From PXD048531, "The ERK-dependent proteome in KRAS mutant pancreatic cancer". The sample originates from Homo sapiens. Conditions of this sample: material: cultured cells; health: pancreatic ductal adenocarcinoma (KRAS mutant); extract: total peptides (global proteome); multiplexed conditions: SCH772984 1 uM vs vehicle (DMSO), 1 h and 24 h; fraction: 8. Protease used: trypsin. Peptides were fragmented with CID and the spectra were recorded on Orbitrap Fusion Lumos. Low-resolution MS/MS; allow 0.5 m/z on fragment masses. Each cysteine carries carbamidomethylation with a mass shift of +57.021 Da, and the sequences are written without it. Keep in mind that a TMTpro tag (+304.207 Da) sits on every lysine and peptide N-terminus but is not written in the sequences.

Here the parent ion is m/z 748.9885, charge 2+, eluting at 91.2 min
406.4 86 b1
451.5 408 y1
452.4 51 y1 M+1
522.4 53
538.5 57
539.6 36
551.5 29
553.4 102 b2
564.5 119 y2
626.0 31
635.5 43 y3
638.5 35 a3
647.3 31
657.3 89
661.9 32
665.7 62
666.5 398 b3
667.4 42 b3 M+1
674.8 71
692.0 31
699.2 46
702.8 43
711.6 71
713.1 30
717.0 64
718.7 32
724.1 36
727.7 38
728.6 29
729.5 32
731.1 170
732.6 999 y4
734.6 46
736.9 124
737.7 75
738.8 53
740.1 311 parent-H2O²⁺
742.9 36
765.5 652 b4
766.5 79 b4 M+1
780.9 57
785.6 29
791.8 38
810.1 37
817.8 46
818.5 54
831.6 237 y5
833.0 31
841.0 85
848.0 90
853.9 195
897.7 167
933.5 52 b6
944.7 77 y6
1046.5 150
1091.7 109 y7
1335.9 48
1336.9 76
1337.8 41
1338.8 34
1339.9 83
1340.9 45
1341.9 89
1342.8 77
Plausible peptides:
* TFIVPAIK (0.99)
Modified residues: only the fixed ones
Molecular formula: C60[13C]14H123N11[15N]4O16
Explained intensity: 57%
Backbone bonds with an ion: 7 of 7
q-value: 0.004
Precursor neutral mass: 1495.962 Da
Order not fixed by the main ion series: none